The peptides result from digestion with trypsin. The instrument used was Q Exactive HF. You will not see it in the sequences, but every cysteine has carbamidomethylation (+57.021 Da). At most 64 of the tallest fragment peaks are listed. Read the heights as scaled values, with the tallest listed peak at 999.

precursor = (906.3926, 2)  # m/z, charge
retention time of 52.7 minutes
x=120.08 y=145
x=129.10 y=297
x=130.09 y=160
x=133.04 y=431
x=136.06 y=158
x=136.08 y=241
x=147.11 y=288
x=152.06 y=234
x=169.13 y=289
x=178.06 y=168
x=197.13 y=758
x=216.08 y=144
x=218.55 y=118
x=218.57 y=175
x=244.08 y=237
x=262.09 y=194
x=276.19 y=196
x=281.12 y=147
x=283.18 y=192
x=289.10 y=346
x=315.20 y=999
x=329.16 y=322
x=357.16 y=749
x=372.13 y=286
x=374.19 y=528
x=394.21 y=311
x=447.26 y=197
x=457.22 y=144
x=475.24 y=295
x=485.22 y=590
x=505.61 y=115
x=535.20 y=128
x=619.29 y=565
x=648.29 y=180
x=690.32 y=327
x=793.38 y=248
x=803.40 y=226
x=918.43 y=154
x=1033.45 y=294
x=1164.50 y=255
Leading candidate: (+26)-LGCQYMDDLAGSCPAK
Probability correct: 0.90
Modified residues: an acetaldehyde adduct on the N-terminus
Error: +1.0 ppm
Share of listed intensity explained: 66%
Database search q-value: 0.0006
Species: Planoprotostelium fungivorum
Peak annotations:
147.11: y1 +K
315.20: y3 +PA
475.24: y4 +C
619.29: y6 +GS
690.32: y7 +A
803.40: y8 +L
918.43: y9 +D
1033.45: y10 +D
1164.50: y11 +M
197.13: b2 +(+26)-LG
357.16: b3 +C
485.22: b4 +Q
648.29: b5 +Y
129.10: y1-H2O
130.09: y1-NH3
169.13: a2
329.16: a3
289.10: internal CQ
133.04: imm(C(cam))
136.08: imm(Y)